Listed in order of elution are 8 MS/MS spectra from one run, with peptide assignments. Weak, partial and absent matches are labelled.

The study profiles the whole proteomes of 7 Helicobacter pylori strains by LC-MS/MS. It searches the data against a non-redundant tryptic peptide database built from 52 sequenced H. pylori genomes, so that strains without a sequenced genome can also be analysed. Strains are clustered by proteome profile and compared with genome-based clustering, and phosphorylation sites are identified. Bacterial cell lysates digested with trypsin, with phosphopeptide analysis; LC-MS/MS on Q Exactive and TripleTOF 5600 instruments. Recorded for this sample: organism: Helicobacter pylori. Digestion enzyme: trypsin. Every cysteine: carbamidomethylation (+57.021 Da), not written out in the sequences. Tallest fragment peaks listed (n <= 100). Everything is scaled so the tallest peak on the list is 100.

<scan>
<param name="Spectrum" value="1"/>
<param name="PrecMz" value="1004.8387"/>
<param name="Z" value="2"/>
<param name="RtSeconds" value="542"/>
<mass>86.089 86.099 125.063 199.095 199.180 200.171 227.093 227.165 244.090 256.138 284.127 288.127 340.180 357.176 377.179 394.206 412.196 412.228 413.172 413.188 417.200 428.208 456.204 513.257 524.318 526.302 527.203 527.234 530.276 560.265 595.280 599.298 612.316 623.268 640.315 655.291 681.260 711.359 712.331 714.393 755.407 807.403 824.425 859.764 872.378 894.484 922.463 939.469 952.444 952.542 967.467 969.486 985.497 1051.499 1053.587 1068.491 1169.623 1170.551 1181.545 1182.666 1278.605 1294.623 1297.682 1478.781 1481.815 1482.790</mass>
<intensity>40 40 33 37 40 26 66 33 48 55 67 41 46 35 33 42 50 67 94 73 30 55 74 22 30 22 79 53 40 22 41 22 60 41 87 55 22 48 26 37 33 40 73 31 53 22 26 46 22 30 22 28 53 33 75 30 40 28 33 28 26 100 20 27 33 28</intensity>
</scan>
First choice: no peptide assigned

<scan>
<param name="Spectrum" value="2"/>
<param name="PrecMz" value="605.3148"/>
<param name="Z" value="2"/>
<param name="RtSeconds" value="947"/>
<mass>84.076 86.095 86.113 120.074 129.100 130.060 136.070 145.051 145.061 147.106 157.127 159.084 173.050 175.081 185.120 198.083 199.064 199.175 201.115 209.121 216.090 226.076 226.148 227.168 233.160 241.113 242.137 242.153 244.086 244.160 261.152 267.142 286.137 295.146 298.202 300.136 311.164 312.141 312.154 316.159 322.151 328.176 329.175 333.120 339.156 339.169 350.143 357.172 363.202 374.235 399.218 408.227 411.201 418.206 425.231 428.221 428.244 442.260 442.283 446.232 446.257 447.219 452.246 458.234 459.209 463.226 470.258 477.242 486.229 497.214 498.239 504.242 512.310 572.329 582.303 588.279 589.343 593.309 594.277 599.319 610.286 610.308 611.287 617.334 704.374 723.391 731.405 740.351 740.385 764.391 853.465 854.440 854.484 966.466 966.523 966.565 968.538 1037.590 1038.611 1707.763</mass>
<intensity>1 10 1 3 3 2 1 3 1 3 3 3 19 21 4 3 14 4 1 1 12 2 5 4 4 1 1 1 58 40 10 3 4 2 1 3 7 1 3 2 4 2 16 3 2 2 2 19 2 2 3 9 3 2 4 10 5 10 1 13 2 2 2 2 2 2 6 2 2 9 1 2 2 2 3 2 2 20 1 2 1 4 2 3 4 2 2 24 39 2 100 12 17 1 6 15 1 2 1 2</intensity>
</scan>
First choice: no confident match

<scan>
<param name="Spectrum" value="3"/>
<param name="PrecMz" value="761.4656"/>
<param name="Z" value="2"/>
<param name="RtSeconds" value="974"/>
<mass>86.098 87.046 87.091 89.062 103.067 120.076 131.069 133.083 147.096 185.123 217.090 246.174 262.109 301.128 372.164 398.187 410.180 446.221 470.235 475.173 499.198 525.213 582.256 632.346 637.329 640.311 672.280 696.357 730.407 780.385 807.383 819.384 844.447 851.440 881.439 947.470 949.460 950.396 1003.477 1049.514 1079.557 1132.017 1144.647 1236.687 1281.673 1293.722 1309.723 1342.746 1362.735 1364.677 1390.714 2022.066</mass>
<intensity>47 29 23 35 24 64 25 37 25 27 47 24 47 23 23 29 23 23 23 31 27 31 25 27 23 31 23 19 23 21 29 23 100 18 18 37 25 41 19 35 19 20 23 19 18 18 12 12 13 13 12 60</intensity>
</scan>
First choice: no confident match

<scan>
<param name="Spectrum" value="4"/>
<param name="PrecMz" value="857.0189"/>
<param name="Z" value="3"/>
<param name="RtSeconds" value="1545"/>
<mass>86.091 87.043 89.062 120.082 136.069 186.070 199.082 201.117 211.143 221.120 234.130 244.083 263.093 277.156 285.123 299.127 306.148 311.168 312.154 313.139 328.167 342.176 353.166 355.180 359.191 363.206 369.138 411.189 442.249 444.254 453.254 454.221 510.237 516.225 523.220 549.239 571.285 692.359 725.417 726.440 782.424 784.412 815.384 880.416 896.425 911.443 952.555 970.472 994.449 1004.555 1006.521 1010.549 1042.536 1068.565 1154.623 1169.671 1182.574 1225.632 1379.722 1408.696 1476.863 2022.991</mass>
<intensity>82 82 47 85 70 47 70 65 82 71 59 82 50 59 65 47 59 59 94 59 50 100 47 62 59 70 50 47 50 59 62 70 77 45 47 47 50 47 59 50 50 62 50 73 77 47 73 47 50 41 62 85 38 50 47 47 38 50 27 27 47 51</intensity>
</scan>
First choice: not identified

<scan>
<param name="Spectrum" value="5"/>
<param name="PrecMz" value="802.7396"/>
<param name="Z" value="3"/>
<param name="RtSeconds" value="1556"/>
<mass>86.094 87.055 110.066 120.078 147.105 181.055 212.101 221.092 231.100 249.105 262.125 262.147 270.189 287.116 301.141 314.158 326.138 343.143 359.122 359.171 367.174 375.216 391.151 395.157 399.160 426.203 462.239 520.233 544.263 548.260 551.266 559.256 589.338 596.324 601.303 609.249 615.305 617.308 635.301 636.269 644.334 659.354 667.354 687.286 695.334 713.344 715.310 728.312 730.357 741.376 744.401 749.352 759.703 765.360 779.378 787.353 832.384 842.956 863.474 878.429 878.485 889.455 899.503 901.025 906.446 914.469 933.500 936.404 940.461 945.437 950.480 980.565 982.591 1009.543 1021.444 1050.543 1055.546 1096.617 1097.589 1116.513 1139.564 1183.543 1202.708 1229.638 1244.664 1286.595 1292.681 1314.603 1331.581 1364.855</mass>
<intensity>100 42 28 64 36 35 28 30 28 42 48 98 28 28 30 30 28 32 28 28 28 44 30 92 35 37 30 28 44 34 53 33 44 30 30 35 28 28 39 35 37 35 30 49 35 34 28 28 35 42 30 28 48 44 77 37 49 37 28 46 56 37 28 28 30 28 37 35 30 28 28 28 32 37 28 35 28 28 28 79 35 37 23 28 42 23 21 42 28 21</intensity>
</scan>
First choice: no confident match

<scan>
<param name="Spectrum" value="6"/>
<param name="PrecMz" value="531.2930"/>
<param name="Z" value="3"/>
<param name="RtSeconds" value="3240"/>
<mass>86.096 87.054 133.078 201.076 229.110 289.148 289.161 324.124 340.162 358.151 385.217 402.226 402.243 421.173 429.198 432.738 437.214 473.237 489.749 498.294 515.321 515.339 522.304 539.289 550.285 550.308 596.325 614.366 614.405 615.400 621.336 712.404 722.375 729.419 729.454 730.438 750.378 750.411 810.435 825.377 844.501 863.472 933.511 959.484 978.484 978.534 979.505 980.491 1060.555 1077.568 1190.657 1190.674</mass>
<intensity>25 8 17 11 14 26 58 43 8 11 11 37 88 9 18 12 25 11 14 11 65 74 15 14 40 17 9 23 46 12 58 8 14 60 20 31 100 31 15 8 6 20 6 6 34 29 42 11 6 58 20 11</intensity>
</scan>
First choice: no peptide assigned

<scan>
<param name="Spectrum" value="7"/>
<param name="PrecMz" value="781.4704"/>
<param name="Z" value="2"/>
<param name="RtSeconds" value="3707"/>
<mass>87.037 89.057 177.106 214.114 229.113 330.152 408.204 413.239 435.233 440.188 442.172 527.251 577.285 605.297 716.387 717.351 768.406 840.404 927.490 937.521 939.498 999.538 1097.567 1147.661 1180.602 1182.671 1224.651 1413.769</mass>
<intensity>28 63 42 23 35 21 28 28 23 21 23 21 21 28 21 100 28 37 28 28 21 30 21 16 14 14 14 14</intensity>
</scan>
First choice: no confident match

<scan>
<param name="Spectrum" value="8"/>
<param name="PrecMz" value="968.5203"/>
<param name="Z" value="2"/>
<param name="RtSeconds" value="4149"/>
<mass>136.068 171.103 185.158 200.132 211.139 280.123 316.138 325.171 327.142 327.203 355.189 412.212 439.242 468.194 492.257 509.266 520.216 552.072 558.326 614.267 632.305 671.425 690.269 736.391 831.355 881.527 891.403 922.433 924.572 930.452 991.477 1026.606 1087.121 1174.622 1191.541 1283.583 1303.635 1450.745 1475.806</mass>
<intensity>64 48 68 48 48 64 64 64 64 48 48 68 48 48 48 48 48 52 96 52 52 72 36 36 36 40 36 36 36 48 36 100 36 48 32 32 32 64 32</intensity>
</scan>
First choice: no peptide assigned